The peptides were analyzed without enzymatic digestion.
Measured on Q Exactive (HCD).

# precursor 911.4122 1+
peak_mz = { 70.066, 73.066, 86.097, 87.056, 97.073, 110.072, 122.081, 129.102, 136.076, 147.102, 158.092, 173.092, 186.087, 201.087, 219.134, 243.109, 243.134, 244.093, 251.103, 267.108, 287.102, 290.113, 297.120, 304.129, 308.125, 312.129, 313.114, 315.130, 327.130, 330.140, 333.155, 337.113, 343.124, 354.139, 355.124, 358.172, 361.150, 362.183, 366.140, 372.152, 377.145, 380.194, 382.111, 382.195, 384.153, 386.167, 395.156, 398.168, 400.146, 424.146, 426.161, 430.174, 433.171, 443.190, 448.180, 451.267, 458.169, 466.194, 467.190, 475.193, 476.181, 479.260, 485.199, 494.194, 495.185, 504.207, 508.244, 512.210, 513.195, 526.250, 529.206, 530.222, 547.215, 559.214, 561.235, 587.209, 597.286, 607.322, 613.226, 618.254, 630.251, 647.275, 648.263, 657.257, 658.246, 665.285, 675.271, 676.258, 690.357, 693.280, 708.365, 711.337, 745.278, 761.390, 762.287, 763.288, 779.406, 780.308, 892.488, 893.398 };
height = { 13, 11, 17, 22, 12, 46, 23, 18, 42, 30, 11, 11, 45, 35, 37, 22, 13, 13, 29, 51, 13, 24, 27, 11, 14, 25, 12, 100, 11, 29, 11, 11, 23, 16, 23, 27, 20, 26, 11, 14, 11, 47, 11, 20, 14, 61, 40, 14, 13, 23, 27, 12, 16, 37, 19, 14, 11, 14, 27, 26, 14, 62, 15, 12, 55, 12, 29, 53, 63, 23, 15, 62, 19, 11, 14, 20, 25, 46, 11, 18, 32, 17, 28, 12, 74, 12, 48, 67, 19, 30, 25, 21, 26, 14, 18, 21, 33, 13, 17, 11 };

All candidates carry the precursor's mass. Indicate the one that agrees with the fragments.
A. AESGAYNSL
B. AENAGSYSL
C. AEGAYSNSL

Choice B, AENAGSYSL.

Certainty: 0.99
Annotated peaks: 219.134 y2 | 382.195 y3 | 526.250 y5 | 597.286 y6 | 711.337 y7 | 201.087 b2 | 315.130 b3 | 386.167 b4 | 443.190 b5 | 530.222 b6 | 693.280 b7 | 780.308 b8 | 508.244 y5-H2O | 426.161 b5-NH3 | 512.210 b6-H2O | 513.195 b6-NH3 | 675.271 b7-H2O | 676.258 b7-NH3 | 763.288 b8-NH3 | 173.092 a2 | 358.172 a4 | 665.285 a7 | 893.398 precursor-H2O | 243.109 NAG internal | 290.113 GSY-H2O internal | 308.125 GSY internal | 330.140 NAGS internal | 372.152 ENAG internal | 395.156 GSYS internal | 86.097 L/I immonium | 87.056 N immonium | 136.076 Y immonium